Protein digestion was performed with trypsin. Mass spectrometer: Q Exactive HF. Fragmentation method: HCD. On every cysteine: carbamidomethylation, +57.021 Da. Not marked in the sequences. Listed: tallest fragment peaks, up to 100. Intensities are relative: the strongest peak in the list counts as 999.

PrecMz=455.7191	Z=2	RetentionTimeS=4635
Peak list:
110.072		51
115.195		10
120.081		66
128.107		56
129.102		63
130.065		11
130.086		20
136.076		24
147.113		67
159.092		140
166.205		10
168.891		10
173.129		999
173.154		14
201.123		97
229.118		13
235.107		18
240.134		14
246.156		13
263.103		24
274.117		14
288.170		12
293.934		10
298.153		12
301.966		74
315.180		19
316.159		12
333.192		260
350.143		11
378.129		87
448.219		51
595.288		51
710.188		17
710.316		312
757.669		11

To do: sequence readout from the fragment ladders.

A neutral mass of 909.424 Da follows from the precursor at m/z 455.7191 with charge 2+.

y ions: C-terminus first, starting mass water plus a proton (19.018):
y1 147.113: +128.095 = K
y2 333.192: +186.079 = W
y3 448.219: +115.027 = D
y4 595.288: +147.069 = F
y5 710.316: +115.028 = D
Step from the last y ion to MH+: 200.11 = a gap (could be L/I + S, or T + V, in either order)

Result: <200.11>DFDWK, incomplete where a mass is shown.

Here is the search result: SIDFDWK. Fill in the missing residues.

200.11 Da is SI, whose residues add up to 200.116.
The whole peptide comes to 909.423 Da, against 909.424 measured.

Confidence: confident, 99%
Labelled peaks:
147.11 y_1
333.19 y_2
448.22 y_3
595.29 y_4
710.32 y_5
201.12 b_2
129.10 y_1-H2O
130.09 y_1-NH3
315.18 y_2-H2O
173.13 a_2
229.12 int(ID)
235.11 int(DF-CO)
263.10 int(DF)
378.13 int(DFD)
120.08 immonium F
159.09 immonium W